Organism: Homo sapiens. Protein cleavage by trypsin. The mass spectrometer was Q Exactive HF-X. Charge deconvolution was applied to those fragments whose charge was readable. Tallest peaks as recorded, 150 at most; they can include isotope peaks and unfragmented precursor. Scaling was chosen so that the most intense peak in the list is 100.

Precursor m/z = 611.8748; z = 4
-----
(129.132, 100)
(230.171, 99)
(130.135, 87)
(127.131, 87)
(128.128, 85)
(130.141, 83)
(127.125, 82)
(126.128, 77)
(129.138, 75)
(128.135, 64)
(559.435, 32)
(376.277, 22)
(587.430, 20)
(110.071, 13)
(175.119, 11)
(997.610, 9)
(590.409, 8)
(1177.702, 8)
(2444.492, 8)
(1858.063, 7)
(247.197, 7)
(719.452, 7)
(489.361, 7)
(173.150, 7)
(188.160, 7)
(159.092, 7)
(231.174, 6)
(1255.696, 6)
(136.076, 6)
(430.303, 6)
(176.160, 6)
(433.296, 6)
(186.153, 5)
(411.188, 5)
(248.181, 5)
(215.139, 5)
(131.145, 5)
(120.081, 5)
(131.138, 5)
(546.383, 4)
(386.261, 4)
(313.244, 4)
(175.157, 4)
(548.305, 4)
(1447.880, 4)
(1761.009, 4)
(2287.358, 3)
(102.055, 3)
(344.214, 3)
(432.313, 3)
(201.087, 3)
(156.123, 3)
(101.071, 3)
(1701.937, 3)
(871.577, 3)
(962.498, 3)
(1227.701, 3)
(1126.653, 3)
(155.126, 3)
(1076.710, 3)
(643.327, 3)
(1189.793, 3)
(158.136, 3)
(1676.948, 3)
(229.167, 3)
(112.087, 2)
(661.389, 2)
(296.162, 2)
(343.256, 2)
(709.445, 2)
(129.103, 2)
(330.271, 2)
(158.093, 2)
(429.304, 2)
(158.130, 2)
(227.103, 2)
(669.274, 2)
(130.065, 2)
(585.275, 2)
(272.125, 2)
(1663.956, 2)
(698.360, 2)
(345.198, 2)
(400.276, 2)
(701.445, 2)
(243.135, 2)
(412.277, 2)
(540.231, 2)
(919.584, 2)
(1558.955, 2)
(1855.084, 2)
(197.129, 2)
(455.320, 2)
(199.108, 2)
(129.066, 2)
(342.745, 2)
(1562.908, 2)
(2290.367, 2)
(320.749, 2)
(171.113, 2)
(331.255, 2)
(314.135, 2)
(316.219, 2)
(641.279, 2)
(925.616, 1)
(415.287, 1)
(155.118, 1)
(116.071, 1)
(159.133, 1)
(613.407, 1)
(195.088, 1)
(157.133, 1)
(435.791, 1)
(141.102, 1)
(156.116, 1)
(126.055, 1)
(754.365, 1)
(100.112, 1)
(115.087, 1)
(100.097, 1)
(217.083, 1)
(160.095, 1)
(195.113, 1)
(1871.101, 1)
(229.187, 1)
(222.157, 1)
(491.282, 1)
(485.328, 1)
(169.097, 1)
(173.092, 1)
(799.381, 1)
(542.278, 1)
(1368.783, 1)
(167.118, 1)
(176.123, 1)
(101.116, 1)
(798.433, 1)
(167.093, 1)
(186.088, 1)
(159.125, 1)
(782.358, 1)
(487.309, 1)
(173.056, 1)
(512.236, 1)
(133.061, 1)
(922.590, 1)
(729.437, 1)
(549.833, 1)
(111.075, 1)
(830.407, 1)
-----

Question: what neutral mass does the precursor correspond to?
2443.470 Da [(m/z − 1.00728) × 4].

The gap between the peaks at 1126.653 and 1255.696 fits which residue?
Observed 129.043, residue mass 129.043, matched to glutamate (E).

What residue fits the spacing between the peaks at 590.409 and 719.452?
The separation is 129.043, consistent with glutamate (E) at residue mass 129.043.

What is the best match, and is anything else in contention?
(tmt)-K(tmt)PPTDEELK(tmt)ETIK(tmt) (confidence 0.99)

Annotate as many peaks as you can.
376.277,y1
489.361,y2
590.409,y3
719.452,y4
1076.710,y5
1189.793,y6
1447.880,y8
1562.908,y9
1663.956,y10
1761.009,y11
1858.063,y12
587.430,b1
342.745,b2 2+
997.610,b5
1126.653,b6
1255.696,b7
1368.783,b8
1855.084,b10
701.445,y4-H2O
559.435,a1
1227.701,a7
2444.492,prec
296.162,internal PPT
314.135,internal PTD
411.188,internal PPTD
540.231,internal PPTDE
669.274,internal PPTDEE
729.437,internal EELK(tmt)
102.055,immonium E
230.171,whole tag
126.128,tag reporter
127.125,tag reporter
127.131,tag reporter
128.128,tag reporter
128.135,tag reporter
129.132,tag reporter
129.138,tag reporter
130.135,tag reporter
130.141,tag reporter
131.138,tag reporter
131.145,tag reporter
231.174,whole tag isotope